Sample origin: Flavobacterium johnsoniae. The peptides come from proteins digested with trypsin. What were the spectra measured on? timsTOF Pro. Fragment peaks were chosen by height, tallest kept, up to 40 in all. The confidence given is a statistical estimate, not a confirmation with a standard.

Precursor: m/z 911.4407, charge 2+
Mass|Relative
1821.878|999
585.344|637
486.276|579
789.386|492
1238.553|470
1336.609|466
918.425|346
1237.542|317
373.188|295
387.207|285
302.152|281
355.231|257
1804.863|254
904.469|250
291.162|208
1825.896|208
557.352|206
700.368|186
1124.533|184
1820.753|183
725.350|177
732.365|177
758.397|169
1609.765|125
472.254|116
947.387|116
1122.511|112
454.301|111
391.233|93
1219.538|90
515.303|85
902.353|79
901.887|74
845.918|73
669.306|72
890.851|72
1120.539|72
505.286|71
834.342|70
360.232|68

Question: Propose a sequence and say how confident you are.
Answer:
#1 MAVALVDGFEGNNNVGSK (99%)

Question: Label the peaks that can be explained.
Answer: 291.162 (y3+), 302.152 (b3+), 355.231 (internal-AVAL), 373.188 (b4+), 486.276 (b5+), 585.344 (b6+), 700.368 (b7+), 725.350 (y14++), 732.365 (y7+), 789.386 (y8+), 845.918 (y17++), 904.469 (b9+), 918.425 (y9+), 1122.511 (y11+), 1219.538 (y12-H2O+), 1237.542 (y12+), 1238.553 (y12+ M+1), 1336.609 (y13+), 1821.878 (precursor+)

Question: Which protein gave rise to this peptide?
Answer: beta-glucosidase (SAMN05444388_101370, A0A1M5GE14), residues 200 to 217.

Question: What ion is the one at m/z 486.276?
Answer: The m/z 486.276 peak is b5+, meaning the first 5 residues (MAVAL), charge 1+.